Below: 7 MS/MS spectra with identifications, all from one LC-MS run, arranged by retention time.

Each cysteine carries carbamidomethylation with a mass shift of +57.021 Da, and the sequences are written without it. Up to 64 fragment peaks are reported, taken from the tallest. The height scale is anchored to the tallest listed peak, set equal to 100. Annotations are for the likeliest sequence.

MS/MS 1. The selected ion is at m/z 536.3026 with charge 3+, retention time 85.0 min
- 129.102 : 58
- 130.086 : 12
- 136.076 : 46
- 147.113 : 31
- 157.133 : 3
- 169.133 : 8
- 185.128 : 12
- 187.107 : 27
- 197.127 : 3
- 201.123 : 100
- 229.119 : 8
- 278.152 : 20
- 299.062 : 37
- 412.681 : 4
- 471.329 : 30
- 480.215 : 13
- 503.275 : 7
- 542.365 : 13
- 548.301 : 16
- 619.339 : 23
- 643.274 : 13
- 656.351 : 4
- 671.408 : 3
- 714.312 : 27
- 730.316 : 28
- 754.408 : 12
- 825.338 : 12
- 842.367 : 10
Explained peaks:
147.113  y1 +K
471.329  y4 +PVK
542.365  y5 +A
671.408  y6 +E
656.351  y11++
754.408  y13++ +PV
503.275  y13+++
197.127  b2 +VP
129.102  y1-H2O
130.086  y1-NH3
169.133  a2
Match: VPVHFINEEAPVKK (prob. 99%)

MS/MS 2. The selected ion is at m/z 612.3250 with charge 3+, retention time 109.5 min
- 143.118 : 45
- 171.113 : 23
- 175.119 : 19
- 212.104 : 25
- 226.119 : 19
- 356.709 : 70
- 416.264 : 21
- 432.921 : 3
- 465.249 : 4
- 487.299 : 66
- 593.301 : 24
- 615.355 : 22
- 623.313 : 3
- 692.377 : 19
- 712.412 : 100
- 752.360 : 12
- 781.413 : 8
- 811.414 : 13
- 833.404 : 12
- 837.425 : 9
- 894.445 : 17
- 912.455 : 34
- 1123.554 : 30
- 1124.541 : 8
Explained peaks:
175.119  y1 +R
416.264  y4 +AGL
487.299  y5 +A
615.355  y6 +Q
712.412  y7 +P
356.709  y7++
171.113  b2 +AV
811.414  b8
912.455  b9 +T
1123.554  b11 +PN
894.445  b9-H2O
143.118  a2
212.104  int(PN)
226.119  int(PQ)
Match: AVVEAHGFTPNPQAAGLR (prob. 90%)

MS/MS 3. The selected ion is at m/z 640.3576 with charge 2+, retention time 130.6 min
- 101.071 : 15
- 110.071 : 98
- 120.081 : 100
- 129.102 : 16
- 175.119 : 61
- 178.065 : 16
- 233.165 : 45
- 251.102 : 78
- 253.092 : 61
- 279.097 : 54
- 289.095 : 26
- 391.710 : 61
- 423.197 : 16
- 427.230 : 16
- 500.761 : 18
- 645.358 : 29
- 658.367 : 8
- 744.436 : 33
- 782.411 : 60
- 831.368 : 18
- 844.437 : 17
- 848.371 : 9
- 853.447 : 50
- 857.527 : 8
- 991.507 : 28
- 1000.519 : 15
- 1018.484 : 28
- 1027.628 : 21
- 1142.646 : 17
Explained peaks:
175.119  y1 +R
744.436  y8
857.527  y9 +I
1027.628  y11 +GL
1142.646  y12 +D
253.092  b2 +HD
423.197  b4 +GL
110.071  imm(H)
Match: HDGLIAIAVSAGR (prob. 90%)
Looks chimeric with: DYFAHDELLR/2 at m/z 639.81, with b2 279.097, y5 645.358, y6 782.411, y7 853.447, y8 1000.519

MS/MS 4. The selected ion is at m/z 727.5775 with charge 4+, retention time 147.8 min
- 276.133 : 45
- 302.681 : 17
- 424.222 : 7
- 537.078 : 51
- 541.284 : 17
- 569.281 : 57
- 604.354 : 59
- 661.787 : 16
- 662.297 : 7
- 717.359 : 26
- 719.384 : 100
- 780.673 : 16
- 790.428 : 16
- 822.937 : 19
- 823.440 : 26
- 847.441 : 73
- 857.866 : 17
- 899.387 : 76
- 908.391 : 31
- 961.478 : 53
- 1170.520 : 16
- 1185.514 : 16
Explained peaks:
604.354  y5
302.681  y5++
719.384  y6 +D
847.441  y8 +GA
424.222  y8++
961.478  y9 +N
276.133  b3 +AGF
569.281  b6 +VGH
1185.514  b11
661.787  b12++ +H
857.866  b16++
908.391  b17++ +T
899.387  b17-H2O++
541.284  a6
Match: AGFVGHPMQMEHMGFGTMNGADGRPFK (prob. 90%)

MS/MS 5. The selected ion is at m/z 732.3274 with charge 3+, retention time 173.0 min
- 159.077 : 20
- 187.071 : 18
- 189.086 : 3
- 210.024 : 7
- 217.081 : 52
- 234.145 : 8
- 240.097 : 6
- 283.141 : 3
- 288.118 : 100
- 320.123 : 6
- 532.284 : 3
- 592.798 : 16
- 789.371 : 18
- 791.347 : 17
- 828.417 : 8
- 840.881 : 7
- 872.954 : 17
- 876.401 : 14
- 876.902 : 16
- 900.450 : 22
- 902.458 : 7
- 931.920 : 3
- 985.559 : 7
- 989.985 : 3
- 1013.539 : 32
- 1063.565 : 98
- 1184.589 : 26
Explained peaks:
234.145  y2 +SK
791.347  y13++
840.881  y14++ +V
876.401  y15++ +A
187.071  b2 +DA
931.920  y16-NH3++
159.077  a2
288.118  a3
876.902  y15++ 13C
Match: DAEQAVSLMMHHMDHIDSK (prob. 90%)

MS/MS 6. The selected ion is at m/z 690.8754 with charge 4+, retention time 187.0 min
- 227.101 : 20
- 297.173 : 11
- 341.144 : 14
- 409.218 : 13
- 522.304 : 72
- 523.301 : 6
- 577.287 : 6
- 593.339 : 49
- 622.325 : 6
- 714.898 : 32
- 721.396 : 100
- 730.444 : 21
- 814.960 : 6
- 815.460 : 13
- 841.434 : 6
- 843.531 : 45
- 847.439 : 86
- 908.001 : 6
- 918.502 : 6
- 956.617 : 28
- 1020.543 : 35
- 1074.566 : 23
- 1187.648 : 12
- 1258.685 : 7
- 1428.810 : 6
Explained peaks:
622.325  y5
847.439  y7 +PQ
1074.566  y9 +NL
1187.648  y10 +L
1258.685  y11 +A
714.898  y13++ +GL
814.960  y15++ +SL
1020.543  y19++
409.218  b4
522.304  b5 +L
593.339  b6 +A
297.173  b6++
721.396  b7 +Q
227.101  int(PE)
341.144  int(PEN)
Match: HGTLLAQPENASLGLALNLPQFKGDR (prob. 90%)

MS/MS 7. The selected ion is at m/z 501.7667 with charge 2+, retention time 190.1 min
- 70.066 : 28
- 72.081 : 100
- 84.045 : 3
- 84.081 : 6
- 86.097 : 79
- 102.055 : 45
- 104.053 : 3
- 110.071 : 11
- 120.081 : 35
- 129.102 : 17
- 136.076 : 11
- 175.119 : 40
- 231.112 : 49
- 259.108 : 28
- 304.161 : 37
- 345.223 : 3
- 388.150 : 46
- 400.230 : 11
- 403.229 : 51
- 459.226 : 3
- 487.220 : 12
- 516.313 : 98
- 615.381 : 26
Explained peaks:
175.119  y1 +R
304.161  y2 +E
403.229  y3 +V
516.313  y4 +L
615.381  y5 +V
259.108  b2 +(pyro)-QF
388.150  b3 +E
487.220  b4 +V
84.045  a1
231.112  a2
459.226  a4
72.081  imm(V)
86.097  imm(L/I)
102.055  imm(E)
120.081  imm(F)
Match: (pyro)-QFEVLVER (prob. 99%)

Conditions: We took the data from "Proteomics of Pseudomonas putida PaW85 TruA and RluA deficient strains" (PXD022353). Taxonomy: Pseudomonas putida KT2440. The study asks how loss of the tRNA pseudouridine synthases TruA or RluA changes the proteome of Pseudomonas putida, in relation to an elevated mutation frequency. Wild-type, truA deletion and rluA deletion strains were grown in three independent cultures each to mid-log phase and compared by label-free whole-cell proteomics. The sample: strain: PaW85 (KT2440 isogenic); material: whole cells; genotype: truA deletion; medium: M9 glucose + casamino acids; time: mid-log phase. The protein sample was treated with trypsin for digestion. Analysis was carried out on LTQ Orbitrap XL.